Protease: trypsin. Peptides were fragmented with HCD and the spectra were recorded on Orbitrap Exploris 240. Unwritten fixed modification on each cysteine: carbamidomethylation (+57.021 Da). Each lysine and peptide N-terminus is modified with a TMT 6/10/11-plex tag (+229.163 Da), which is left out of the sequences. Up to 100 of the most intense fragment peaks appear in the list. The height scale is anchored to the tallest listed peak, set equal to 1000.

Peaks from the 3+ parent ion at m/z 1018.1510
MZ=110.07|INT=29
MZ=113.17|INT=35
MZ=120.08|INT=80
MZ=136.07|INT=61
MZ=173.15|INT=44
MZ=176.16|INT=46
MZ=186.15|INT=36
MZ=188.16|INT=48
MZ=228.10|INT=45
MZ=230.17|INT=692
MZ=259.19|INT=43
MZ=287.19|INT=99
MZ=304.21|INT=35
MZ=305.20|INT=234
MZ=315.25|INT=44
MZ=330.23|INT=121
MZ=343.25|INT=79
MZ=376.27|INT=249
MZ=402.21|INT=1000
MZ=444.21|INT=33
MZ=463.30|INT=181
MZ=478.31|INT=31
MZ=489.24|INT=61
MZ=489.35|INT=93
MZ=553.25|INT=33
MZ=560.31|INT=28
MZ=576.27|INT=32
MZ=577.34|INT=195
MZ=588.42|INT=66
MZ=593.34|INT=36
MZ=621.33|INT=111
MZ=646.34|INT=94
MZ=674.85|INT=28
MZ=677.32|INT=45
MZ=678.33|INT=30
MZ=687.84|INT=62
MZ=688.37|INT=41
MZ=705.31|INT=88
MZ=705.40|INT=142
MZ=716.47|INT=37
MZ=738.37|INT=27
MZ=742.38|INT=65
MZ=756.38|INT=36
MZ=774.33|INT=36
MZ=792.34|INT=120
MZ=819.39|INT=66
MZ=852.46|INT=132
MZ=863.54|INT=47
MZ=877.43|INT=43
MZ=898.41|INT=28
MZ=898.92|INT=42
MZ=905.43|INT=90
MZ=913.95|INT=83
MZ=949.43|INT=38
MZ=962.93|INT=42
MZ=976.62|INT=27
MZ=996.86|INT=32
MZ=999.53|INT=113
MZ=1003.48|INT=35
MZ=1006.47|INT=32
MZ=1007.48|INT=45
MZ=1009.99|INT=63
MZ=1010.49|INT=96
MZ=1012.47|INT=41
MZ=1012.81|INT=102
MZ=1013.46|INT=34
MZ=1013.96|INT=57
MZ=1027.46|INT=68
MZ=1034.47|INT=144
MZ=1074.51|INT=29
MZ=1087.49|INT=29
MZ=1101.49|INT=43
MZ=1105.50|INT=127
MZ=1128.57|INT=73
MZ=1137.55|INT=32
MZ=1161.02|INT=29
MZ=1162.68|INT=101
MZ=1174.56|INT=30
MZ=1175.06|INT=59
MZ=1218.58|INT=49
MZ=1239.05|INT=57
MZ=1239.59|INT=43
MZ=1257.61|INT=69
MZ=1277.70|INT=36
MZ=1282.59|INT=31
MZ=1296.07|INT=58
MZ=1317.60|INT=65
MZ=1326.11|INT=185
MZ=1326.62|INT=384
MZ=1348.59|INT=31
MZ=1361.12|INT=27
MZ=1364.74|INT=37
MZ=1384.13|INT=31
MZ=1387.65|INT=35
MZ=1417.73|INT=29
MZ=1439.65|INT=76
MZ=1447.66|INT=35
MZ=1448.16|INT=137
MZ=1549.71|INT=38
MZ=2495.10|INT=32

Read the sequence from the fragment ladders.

The 3+ precursor at m/z 1018.1510 corresponds to a neutral mass of 3051.431 Da.

y ions in order from the C-terminus, measured from water plus a proton (19.018):
y1 376.27: +357.25 = K(+229.16)
y2 463.30: +87.03 = S
y3 577.34: +114.04 = N
y4 705.40: +128.06 = Q
y5 852.46: +147.06 = F
y6 999.53: +147.07 = F
y7 1128.57: +129.04 = E
y8 1257.61: +129.04 = E
y10 1549.71: +292.10 = a gap that fits E + Y (order open)
MH+ minus the last y ion: 1502.73 = a gap of unknown composition

b series, reading in from the N-terminus, initial value a proton (1.007):
b1 287.19: +286.18 = G with the terminal +229.16
b2 402.21: +115.02 = possibly D
b3 489.24: +87.03 = S
b4 576.27: +87.03 = S
b5 705.31: +129.04 = E
b6 792.34: +87.03 = S
b7 905.43: +113.09 = L/I
b8 1034.47: +129.04 = E
b9 1105.50: +71.03 = A
b10 1218.58: +113.08 = L/I

Given the precursor mass, the b ion at 1218.58 and the y ion at 1549.71 break bonds that are 285.16 apart: a gap that fits E + R, or V + W (order open)

Partial sequence: G{115.02}SSESLEAL{285.16}{292.10}EEFFQNSK. L = Leu or Ile.

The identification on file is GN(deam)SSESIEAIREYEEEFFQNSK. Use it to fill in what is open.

N(deam) accounts for the 115.02 gap (calc. 115.027).
RE accounts for the 285.16 gap (calc. 285.144).
YE accounts for the 292.10 gap (calc. 292.106).
The peptide's calculated mass is 3051.471 Da.

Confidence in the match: 0.99
Fragment annotation: 120.08 [F immonium], 136.07 [Y immonium], 230.17 [intact tag], 259.19 [a1+], 287.19 [b1+], 376.27 [y1+], 402.21 [b2+], 463.30 [y2+], 489.24 [b3+], 560.31 [y3-NH3+], 576.27 [b4+], 577.34 [y3+], 677.32 [a5+], 687.84 [b11++], 688.37 [y4-NH3+], 705.31 [b5+], 705.40 [y4+], 774.33 [b6-H2O+], 792.34 [b6+], 852.46 [y5+], 877.43 [a7+], 898.41 [b14++], 898.92 [b14++ iso1], 905.43 [b7+], 962.93 [b15++], 999.53 [y6+], 1006.47 [a8+], 1009.99 [y14++], 1010.49 [y14++ iso1], 1012.47 [parent-NH3+++], 1012.81 [parent-NH3+++ iso1], 1027.46 [b16++], 1034.47 [b8+], 1074.51 [y15++], 1087.49 [b9-H2O+], 1105.50 [b9+], 1128.57 [y7+], 1174.56 [y17++], 1175.06 [y17++ iso1], 1218.58 [b10+], 1239.59 [y8-H2O+], 1257.61 [y8+], 1282.59 [y19++], 1317.60 [y20-NH3++], 1326.11 [y20++], 1326.62 [y20++ iso1], 1549.71 [y10+]